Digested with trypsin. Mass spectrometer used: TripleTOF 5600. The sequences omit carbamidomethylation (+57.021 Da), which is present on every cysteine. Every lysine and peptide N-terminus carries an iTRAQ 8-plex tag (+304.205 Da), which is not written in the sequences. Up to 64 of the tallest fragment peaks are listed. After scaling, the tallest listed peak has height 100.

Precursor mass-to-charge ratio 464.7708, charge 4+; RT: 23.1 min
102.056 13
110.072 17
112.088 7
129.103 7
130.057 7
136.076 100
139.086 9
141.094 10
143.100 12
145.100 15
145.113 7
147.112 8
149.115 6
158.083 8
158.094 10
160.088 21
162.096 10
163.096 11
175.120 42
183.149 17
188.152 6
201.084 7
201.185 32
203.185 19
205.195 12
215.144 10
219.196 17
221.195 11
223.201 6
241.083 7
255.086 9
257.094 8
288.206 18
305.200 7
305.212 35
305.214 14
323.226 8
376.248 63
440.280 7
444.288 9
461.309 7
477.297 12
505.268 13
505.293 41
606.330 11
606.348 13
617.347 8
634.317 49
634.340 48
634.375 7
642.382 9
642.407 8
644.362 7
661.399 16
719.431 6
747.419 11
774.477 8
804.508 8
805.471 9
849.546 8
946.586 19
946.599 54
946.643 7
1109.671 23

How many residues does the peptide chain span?
10 residues in total.

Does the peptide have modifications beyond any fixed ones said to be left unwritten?
No, none to report.

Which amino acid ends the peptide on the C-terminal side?
Arginine, symbol R.

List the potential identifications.
AEEIYPIKER
How sure: near certain
Lower-ranked matches: none close

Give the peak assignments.
102.056 [imm(E)], 112.088 [imm(R-NH3)], 136.076 [imm(Y)], 158.094 [y1-NH3], 175.120 [y1], 305.214 [cleaved tag], 376.248 [b1], 477.297 [a2], 505.293 [b2], 606.348 [a3], 634.340 [b3], 719.431 [y3-NH3], 747.419 [b4], 849.546 [y4], 946.599 [y5], 1109.671 [y6]

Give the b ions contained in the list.
b1, b2, b3 and b4.

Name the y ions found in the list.
y1, y4, y5 and y6.

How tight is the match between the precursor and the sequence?
Against the calculated m/z of 464.7739, the error is -6.7 ppm.